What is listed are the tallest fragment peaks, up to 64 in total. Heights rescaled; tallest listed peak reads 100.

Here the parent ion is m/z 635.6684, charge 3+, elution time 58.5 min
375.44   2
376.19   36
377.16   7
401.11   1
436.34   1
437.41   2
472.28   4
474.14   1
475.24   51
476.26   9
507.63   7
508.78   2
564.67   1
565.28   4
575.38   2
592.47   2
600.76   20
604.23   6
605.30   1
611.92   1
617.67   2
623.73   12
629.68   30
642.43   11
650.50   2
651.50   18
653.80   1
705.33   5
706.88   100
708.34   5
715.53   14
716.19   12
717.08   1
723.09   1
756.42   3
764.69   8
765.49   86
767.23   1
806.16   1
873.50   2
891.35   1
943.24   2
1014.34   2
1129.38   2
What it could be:
- [TMT6plex]-ESEPQ[Deamidated]AAADATEVK[TMT6plex] (prob. 0.90)
Calculated mass: 1903.9780 Da | Bond coverage: 7 of 13 | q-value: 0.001 | From protein: Brain acid soluble protein 1 (Basp1, Q91XV3) | Order not shown by the fragments: E1-A7
Matched peaks: y1 = 376.19, y1 isotope = 377.16, b7++ = 472.28, y2 = 475.24, y2 isotope = 476.26, b8++ = 507.63, b9++ = 565.28, b10++ = 600.76, y3 = 604.23, y3 isotope = 605.30, prec-H2O+++ = 629.68, b11-H2O++ = 642.43, b11++ = 651.50, y4 = 705.33, b12-H2O++ = 706.88, b12++ = 715.53, b13-H2O++ = 756.42, b13++ = 765.49, y6-H2O = 873.50

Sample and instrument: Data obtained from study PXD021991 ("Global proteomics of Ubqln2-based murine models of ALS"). Species listed for the study: Homo sapiens and Mus musculus. Conditions of this sample: material: hippocampus; tmt channels: Ubqln2 knockout and wild type littermates mixed; method: TMT10-plex SPS-MS3, Orbitrap Fusion; fraction: 4. The proteins underwent trypsin digestion. Method used for fragmentation: CID. Fragments were measured at unit resolution, so match them within 0.5 m/z.